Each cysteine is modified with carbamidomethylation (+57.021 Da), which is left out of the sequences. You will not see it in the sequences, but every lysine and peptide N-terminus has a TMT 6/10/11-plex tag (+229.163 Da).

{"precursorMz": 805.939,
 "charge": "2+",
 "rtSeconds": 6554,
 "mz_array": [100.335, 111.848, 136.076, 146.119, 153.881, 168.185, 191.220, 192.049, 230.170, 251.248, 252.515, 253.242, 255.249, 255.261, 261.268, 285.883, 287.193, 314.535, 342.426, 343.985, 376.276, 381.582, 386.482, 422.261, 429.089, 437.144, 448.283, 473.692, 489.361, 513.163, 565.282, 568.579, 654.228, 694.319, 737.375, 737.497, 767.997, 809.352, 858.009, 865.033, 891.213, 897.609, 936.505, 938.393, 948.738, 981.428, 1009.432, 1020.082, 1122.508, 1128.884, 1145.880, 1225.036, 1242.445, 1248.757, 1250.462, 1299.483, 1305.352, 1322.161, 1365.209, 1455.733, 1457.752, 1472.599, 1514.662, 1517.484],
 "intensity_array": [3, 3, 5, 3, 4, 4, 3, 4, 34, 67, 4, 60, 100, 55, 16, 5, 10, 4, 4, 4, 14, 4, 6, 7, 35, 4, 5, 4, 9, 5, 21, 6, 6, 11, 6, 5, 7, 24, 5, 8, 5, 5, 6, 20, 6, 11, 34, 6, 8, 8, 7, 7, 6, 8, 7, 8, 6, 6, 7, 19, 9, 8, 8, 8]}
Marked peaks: {"Y immonium": 136.08, "tag ion": 230.17, "b1+": 287.19, "y1+": 376.28, "a2+": 422.26, "y2+": 489.36, "b3+": 565.28, "b4+": 694.32, "b5+": 809.35, "b6+": 938.39, "b7+": 1009.43, "b8+": 1122.51}
Best candidate: GYDEDEALLK
How sure: 0.99
Modifications: only the fixed ones; Elemental formula: C66[13C]8H117N13[15N]2O24; Backbone bonds with an ion: 8 of 9; Taxon: Cyprinodon variegatus

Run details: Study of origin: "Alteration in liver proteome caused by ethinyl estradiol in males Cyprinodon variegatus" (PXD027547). Source organism: Cyprinodon variegatus. Digest: trypsin. The mass spectrometer used for acquisition was LTQ Orbitrap Elite.